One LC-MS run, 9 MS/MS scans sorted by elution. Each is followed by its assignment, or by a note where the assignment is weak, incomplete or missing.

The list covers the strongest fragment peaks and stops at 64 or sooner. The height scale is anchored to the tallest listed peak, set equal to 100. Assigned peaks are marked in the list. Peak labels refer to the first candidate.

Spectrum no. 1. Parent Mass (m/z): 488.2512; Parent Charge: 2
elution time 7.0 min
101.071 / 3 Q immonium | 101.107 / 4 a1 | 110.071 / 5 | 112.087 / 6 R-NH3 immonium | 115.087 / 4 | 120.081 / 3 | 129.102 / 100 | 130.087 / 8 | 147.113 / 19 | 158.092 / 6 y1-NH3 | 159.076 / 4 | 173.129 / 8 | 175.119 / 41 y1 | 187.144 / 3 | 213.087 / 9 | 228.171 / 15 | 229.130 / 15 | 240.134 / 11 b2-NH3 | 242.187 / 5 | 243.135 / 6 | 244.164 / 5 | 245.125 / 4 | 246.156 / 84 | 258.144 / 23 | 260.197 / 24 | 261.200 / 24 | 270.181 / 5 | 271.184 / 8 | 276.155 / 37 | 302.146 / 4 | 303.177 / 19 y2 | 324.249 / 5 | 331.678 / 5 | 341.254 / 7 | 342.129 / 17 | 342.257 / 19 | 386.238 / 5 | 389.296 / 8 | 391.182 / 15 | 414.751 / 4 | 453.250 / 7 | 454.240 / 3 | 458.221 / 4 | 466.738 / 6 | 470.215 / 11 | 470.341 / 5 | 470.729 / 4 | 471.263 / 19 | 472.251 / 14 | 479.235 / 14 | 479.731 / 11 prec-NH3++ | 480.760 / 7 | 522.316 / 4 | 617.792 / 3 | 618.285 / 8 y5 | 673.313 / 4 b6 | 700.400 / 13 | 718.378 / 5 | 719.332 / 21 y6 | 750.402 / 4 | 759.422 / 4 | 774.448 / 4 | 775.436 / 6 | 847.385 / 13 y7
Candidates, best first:
- KQTAEDQR [90%]
Calculated monoisotopic mass: 974.4781 Da | Error: +10.0 ppm | Explained intensity: 19% | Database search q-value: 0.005 | Protein match: Uncharacterized protein (Amuc_0126, B2ULS6) | Peptide ends: one end was not made by the enzyme

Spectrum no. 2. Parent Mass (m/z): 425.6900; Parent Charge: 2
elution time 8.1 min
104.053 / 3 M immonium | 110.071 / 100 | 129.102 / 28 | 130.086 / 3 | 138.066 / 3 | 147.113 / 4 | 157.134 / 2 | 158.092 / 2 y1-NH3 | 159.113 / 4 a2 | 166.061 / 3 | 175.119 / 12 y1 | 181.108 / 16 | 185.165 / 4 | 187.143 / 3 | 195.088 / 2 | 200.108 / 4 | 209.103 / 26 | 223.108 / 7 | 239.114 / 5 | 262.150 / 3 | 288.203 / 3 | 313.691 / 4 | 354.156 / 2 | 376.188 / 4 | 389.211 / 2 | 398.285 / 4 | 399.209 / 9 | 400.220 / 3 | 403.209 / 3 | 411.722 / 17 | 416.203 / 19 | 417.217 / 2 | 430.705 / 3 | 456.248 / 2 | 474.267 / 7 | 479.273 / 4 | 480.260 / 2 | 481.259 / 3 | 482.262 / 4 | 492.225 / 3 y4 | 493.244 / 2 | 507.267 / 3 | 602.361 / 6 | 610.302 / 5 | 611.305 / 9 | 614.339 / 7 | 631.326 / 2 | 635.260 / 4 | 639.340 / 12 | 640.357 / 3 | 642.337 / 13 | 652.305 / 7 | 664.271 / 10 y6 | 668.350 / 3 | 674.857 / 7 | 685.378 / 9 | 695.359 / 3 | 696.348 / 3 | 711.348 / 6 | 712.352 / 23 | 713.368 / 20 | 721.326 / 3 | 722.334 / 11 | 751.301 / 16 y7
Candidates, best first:
- VSGDMEGR [75%]

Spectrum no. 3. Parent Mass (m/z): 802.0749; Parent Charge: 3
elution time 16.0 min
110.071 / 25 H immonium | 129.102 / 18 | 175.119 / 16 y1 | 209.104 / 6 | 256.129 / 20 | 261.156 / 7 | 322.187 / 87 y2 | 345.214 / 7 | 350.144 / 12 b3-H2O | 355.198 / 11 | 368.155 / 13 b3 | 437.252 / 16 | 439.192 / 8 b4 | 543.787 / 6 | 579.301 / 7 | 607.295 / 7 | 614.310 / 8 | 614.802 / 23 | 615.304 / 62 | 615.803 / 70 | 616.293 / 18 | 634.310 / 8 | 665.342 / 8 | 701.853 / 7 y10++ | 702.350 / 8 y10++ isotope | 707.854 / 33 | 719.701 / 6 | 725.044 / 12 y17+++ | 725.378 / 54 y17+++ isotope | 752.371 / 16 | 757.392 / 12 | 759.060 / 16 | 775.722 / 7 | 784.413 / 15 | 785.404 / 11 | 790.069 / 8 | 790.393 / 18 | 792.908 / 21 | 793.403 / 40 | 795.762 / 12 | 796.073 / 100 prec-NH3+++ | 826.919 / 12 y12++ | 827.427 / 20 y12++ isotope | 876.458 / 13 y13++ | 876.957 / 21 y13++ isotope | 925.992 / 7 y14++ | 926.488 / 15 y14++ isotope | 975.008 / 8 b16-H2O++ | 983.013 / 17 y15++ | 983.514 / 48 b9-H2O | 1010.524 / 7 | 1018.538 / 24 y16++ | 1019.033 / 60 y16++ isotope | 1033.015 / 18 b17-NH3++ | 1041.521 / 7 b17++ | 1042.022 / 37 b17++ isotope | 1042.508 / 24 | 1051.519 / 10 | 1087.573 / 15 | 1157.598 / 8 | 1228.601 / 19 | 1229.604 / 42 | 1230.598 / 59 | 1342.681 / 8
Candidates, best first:
- ETHANVVHLHREKWTQDFR picked at isotope +1 [85%]
Calculated monoisotopic mass: 2402.1992 Da | Explained intensity: 48% | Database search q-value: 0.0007 | Protein match: DUF58 domain-containing protein (Amuc_1780, B2UMP2)

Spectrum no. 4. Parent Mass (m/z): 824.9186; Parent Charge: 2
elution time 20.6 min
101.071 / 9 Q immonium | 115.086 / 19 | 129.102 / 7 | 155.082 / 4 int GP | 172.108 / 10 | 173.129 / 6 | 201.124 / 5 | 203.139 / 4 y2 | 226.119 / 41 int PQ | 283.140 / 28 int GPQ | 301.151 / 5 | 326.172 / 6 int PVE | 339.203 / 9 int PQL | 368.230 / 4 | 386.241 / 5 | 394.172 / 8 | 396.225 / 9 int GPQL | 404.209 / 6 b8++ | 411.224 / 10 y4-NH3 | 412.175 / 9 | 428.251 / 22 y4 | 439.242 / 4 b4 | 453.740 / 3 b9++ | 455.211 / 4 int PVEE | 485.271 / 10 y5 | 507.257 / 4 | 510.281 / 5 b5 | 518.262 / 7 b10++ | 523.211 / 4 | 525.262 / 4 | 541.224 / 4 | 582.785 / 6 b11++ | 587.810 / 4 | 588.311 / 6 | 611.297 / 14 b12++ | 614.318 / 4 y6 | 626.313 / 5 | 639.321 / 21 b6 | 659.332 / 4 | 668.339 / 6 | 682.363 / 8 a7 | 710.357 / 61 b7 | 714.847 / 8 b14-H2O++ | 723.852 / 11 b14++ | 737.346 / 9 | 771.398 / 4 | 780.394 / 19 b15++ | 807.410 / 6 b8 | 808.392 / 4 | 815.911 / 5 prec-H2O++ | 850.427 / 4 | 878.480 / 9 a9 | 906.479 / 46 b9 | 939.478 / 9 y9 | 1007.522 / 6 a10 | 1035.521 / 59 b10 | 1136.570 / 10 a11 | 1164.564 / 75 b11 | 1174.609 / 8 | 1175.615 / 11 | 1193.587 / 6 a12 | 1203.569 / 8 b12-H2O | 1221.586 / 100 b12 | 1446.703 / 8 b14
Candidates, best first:
- RGPQAEAPVEEGPQLA [99%]
Calculated monoisotopic mass: 1647.8216 Da | Error: +0.6 ppm | Explained intensity: 81% | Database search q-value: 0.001 | Protein match: Small ribosomal subunit protein uS5 (rpsE, A0A2N8I790) | Peptide ends: one end was not made by the enzyme

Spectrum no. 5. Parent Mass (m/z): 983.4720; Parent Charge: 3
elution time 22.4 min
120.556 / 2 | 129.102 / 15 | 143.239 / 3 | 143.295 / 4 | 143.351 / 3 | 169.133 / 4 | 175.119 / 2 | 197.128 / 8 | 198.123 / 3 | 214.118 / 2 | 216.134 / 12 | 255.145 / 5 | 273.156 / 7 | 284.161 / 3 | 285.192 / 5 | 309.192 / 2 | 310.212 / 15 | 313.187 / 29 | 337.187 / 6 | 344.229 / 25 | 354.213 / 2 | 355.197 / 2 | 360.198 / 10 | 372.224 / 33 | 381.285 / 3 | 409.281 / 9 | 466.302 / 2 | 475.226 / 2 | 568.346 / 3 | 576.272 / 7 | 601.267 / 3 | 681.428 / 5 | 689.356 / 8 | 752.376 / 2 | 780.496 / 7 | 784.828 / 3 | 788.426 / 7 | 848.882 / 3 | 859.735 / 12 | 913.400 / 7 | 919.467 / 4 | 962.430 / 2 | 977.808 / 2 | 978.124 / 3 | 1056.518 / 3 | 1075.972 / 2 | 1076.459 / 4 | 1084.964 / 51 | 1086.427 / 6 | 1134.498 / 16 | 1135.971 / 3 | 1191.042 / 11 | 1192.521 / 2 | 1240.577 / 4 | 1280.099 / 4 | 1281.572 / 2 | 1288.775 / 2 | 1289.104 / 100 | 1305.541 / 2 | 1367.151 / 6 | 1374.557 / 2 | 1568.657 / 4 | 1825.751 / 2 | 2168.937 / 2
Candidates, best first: none found

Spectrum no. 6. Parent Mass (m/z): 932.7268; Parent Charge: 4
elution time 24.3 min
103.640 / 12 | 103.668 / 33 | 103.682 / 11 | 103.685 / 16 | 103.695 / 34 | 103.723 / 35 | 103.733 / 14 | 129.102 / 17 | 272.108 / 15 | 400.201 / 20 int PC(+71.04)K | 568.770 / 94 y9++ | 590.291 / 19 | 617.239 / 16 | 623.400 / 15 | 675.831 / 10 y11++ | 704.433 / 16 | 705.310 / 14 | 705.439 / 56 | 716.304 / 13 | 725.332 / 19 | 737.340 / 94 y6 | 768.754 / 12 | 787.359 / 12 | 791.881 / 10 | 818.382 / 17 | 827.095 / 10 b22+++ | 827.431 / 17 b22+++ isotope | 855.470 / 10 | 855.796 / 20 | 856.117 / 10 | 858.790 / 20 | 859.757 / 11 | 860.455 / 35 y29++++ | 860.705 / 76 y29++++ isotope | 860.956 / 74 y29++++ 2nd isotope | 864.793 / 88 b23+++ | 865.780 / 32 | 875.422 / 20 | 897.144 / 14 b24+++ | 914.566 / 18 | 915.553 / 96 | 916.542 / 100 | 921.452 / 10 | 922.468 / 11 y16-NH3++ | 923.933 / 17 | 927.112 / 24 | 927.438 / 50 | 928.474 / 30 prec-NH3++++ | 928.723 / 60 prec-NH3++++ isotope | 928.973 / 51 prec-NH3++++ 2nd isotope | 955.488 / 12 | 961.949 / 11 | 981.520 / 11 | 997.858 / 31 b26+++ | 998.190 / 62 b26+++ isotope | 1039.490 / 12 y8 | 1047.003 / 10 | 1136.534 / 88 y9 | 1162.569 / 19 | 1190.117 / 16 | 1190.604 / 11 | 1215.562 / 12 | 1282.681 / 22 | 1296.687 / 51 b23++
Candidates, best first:
- SSDIRLDALQYHSQPRPGKVETLPC(+71.04)KPCFSQR [40%]

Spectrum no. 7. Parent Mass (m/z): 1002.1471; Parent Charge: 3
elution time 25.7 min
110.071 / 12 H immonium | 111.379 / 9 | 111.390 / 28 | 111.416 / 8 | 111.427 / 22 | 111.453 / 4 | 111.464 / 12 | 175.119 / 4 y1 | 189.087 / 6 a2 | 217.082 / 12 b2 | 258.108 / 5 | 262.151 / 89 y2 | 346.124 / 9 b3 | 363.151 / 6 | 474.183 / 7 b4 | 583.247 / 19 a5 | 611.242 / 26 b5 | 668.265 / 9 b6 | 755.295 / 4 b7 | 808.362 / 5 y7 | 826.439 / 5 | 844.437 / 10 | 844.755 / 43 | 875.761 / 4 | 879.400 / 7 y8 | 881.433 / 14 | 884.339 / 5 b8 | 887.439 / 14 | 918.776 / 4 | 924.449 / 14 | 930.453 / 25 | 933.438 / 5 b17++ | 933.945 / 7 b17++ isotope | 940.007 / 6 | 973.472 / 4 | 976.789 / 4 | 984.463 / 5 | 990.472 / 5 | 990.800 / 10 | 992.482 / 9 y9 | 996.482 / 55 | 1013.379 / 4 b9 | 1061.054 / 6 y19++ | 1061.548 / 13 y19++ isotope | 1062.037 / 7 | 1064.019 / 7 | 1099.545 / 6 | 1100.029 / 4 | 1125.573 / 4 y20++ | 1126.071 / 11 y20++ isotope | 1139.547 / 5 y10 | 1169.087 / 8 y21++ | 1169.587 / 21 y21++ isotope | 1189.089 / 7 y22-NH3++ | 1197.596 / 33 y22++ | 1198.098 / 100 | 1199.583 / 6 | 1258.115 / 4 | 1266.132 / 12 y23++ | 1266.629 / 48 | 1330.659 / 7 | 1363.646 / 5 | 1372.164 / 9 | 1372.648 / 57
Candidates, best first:
- SEEQHGSEENGGIRINKFLASC(+71.04)GIDSR [70%]

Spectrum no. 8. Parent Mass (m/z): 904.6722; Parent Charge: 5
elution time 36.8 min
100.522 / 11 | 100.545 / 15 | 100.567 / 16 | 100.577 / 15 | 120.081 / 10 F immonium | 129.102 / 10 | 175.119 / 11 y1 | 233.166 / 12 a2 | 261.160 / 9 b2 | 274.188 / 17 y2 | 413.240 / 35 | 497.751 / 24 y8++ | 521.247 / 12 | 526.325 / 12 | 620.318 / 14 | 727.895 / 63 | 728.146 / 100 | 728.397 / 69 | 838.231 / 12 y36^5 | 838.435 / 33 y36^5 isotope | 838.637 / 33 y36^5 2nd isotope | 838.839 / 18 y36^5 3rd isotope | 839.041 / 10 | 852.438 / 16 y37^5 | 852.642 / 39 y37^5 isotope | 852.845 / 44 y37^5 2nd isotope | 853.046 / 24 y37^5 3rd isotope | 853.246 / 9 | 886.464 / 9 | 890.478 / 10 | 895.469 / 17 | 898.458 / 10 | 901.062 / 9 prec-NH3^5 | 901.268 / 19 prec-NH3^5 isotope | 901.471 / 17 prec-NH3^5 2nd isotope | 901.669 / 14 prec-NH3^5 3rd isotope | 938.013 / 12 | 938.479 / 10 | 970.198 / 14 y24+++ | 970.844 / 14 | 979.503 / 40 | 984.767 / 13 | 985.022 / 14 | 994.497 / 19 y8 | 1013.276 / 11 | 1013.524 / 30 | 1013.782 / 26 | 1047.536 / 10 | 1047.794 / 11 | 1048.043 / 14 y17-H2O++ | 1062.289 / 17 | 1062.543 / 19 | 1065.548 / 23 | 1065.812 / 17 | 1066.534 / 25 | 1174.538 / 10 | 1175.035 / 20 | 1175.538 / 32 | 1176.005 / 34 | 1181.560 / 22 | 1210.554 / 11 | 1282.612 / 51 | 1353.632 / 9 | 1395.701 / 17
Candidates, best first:
- FIAHDADLALLEADDPRPFKGIRPFEFSKNLPHLEDEVR picked at isotope +1 [45%]
- FIAHDADLALLEADDPRPFKGIRPFEFSKN(+0.98)LPHLEDEVR [10%]
Deamidation and a 13C precursor both add about 1 Da.

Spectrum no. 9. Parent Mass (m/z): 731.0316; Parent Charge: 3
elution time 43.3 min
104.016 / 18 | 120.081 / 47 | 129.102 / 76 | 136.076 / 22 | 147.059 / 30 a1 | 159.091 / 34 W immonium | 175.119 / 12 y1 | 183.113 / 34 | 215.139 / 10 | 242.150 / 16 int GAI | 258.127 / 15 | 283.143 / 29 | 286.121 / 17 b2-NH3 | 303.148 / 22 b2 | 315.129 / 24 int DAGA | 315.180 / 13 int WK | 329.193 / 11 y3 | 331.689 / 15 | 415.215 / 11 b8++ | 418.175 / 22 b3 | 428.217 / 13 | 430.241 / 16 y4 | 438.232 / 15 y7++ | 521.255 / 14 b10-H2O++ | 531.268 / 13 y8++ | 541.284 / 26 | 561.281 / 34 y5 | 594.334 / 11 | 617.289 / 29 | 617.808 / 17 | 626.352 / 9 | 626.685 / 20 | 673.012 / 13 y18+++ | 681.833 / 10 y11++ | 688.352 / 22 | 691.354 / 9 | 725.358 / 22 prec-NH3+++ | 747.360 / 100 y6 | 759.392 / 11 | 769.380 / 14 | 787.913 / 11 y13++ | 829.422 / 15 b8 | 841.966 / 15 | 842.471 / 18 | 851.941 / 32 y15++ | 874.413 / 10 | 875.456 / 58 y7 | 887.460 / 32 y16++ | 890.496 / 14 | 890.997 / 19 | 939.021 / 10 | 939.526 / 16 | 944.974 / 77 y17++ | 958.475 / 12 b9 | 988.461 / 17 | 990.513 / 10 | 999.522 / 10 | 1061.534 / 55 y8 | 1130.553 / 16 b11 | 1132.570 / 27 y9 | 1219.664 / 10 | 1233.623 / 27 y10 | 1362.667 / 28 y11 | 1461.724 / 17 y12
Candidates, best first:
- C(+71.04)KDAGAIVETAWKWMTGPR [75%]

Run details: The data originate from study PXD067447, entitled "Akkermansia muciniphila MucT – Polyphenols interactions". The sample originates from Akkermansia muciniphila ATCC BAA-835. Sample conditions: strain: MucT (ATCC BAA-835); material: cells; medium: basal medium; treatment: vehicle control; time: 21 h. The protease here was trypsin. Fragmentation was carried out by HCD, with Orbitrap Exploris 480 as the instrument.